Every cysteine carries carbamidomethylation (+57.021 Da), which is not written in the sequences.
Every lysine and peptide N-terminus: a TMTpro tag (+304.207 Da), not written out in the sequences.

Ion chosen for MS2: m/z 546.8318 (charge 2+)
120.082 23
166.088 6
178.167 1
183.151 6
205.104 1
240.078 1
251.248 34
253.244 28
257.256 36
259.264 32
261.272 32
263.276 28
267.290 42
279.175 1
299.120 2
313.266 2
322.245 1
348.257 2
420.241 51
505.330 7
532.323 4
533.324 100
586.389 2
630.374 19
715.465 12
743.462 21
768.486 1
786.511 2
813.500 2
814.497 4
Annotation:
  166.088 y1+ +F
  420.241 b1+ +D
  533.324 b2+ +L
  630.374 b3+ +P
  743.462 b4+ +L
  814.497 b5+ +A
  505.330 a2+
  715.465 a4+
  120.082 immonium F
Assignment: DLPLALF
Estimated probability: 99%
PTMs: only the fixed ones; Calculated monoisotopic mass: 1091.6551 Da; Mass error: -5.6 ppm; Bonds covered: 6 of 6; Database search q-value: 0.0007; Measured neutral mass: 1091.649 Da

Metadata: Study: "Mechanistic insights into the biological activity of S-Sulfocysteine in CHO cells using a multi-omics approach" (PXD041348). Species: Cricetulus griseus. Sample conditions: run type: fraction series; strain: CHO-K1 GS; material: cells; extract: tryptic peptides, high pH reversed-phase fraction; fraction: fraction 3. Protein digestion was performed with trypsin. Spectra from timsTOF Pro.